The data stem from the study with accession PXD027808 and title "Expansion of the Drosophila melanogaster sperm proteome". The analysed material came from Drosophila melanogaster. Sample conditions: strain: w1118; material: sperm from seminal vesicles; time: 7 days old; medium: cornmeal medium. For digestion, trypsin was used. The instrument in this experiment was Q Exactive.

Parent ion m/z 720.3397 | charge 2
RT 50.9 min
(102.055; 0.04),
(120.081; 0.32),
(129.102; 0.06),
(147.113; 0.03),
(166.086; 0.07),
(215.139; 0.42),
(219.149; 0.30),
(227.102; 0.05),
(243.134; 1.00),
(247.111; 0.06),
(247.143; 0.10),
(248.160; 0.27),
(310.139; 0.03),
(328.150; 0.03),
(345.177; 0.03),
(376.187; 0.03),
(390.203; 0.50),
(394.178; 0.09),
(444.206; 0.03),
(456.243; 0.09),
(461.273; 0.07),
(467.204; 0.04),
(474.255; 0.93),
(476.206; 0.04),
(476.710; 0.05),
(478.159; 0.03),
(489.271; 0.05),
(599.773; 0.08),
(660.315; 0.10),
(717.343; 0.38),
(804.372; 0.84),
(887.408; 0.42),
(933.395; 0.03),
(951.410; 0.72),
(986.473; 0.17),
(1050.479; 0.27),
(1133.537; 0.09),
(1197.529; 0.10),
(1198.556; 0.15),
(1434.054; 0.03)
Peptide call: LEFVM[+15.9949]SGGEPETK
How sure: 0.99
Competing matches: n/a
Modifications: oxidation on M5
Elemental formula: C62H98N14O23S
Bonds covered: 9 of 12
Organism: Drosophila melanogaster
Observed mass: 1438.665 Da
Residues whose order the peaks leave open: L1-E2, G8-E9, P10-E11
Assigned peaks:
mz,ion
102.055,immonium E
120.081,immonium F
129.102,y1-18
147.113,y1
215.139,a2
219.149,internal FV-28
227.102,internal EP
243.134,b2
247.111,internal VM[+15.9949]
247.143,internal FV
248.160,y2
310.139,internal PET-18
328.150,internal PET
376.187,internal EFV
390.203,b3
394.178,y8-17^2
444.206,y9-64^2
456.243,y4-18
461.273,a4
467.204,y9-18^2
474.255,y4
476.206,y9^2
489.271,b4
660.315,y6
717.343,y7
804.372,y8
887.408,y9-64
933.395,y9-18
951.410,y9
986.473,y10-64
1050.479,y10